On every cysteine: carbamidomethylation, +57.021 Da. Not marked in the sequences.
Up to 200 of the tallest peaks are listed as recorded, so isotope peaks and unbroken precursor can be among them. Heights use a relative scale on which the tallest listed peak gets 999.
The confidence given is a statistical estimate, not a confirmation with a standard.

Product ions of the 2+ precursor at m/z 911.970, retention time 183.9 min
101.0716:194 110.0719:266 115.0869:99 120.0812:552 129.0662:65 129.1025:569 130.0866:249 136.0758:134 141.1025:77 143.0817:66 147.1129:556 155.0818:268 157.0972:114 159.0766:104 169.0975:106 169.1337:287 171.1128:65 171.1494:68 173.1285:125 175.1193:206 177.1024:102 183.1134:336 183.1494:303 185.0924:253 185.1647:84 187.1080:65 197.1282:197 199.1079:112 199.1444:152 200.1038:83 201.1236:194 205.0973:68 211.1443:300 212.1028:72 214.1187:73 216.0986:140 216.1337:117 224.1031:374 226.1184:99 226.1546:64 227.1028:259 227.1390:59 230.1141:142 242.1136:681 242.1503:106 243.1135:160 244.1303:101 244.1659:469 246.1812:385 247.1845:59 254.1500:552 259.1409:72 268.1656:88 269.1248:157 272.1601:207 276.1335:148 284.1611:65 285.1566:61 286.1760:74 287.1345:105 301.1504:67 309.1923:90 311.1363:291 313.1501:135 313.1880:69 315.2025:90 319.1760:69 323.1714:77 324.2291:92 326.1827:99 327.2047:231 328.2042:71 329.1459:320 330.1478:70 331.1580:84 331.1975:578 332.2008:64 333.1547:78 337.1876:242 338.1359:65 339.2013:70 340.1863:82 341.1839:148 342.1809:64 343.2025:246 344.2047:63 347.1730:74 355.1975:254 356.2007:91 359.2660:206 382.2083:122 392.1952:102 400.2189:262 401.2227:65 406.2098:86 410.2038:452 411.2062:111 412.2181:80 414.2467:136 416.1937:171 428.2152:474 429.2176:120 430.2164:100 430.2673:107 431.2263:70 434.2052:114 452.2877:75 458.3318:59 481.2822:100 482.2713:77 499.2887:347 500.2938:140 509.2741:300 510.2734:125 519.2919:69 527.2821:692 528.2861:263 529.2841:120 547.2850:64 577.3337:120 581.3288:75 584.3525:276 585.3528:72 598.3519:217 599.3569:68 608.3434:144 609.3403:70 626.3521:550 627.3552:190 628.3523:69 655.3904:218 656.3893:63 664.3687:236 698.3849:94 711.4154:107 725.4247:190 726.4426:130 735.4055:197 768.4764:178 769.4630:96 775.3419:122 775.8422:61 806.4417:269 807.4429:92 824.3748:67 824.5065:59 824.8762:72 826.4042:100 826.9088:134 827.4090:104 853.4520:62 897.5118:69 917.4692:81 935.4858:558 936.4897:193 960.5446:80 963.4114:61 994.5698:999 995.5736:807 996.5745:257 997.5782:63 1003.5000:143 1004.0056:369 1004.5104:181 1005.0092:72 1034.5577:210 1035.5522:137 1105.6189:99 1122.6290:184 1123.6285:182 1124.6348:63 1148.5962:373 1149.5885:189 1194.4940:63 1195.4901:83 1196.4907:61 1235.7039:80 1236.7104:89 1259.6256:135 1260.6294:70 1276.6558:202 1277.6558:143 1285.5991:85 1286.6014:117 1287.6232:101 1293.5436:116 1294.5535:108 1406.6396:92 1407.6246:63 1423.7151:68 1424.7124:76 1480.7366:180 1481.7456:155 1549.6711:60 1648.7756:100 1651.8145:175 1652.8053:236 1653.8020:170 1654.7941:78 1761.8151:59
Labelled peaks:
147.1129: y1 +K
244.1659: y2 +P
331.1975: y3 +S
430.2673: y4 +V
577.3337: y5 +F
664.3687: y6 +S
735.4055: y7 +A
806.4417: y8 +A
935.4858: y9 +E
1034.5577: y10 +V
1148.5962: y11 +N
1276.6558: y12 +Q
1423.7151: y13 +F
1480.7366: y14 +G
201.1236: b2 +LS
272.1601: b3 +A
343.2025: b4 +A
400.2189: b5 +G
547.2850: b6 +F
129.1025: y1-H2O
130.0866: y1-NH3
226.1546: y2-H2O
227.1390: y2-NH3
313.1880: y3-H2O
917.4692: y9-H2O
1259.6256: y12-NH3
183.1134: b2-H2O
254.1500: b3-H2O
382.2083: b5-H2O
173.1285: a2
315.2025: a4
519.2919: a6
200.1038: internal-AAG
212.1028: internal-SAA-H2O
230.1141: internal-SAA
276.1335: internal-AGF
284.1611: internal-VSP
287.1345: internal-SAAG
333.1547: internal-GFQ
347.1730: internal-AAGF
101.0716: imm Q
120.0812: imm F
332.2008: y3 13C
344.2047: b4 13C
401.2227: b5 13C
807.4429: y8 13C
936.4897: y9 13C
1035.5522: y10 13C
1260.6294: y12-NH3 13C
1277.6558: y12 13C
1424.7124: y13 13C
1481.7456: y14 13C
Candidates, best first:
1. LSAAGFQNVEAASFVSPK 0.99
PTMs: none
Formula: C82H127N21O26
Bond coverage: 16 of 17
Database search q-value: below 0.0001
Protein match: HMGL-like protein (L490_5095, A0ABR4RFS1)
Measured neutral mass: 1821.925 Da
Residues whose order the peaks leave open: L1-S2
Probable second peptide in the scan: TNSKPAVAGNTDEPLLQPELAGLAPAR, 3+, precursor 910.82. Ions: y1 175.1193, b2 216.0986, y4 414.2467, b4 431.2263, y6 584.3525, y7 655.3904, b7 698.3849, y8 768.4764, y9 897.5118, y10 994.5698, y11 1122.6290, b13 1285.5991

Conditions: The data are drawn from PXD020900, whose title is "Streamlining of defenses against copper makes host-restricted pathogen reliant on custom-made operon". Sample species: Bordetella bronchiseptica. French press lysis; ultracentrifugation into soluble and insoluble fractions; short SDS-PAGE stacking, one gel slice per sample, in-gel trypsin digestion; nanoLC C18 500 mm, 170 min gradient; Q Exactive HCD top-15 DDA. The sample: material: cells; medium: Stainer-Scholte medium. Digestion enzyme: trypsin. Analysis was carried out on Q Exactive.